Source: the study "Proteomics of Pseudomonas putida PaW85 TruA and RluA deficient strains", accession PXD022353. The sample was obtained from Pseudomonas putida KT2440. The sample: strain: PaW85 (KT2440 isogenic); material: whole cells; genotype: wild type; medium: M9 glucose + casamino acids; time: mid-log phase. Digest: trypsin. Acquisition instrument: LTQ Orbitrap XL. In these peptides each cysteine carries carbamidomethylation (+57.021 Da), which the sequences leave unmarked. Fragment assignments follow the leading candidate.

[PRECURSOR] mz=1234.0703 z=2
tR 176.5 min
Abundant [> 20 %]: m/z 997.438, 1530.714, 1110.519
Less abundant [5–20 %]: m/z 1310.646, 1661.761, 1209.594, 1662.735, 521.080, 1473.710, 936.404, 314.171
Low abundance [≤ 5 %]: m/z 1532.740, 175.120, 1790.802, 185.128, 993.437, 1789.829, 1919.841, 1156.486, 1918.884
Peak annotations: y1 +R 175.120, y8 997.438, y9 +I 1110.519, y10 +V 1209.594, y11 +T 1310.646, y12 +Y 1473.710, y13 +G 1530.714, y14 +M 1661.761, y15 +Q 1789.829, y16 +E 1918.884, b2 +AL 185.128, b3 +E 314.171, b8 936.404, b9 +G 993.437, b10 +Y 1156.486
Sequence: ALEYAEQMGYTVIPSCSYVER via the M+1 peak
Reliability: good, 90%
Formula: C108H164N26O36S2 | Theoretical neutral mass: 2465.1243 Da | Measured neutral mass: 2466.126 Da (M+1 peak) | Order not shown by the fragments: A1-L2, Y4-A5, P14-E20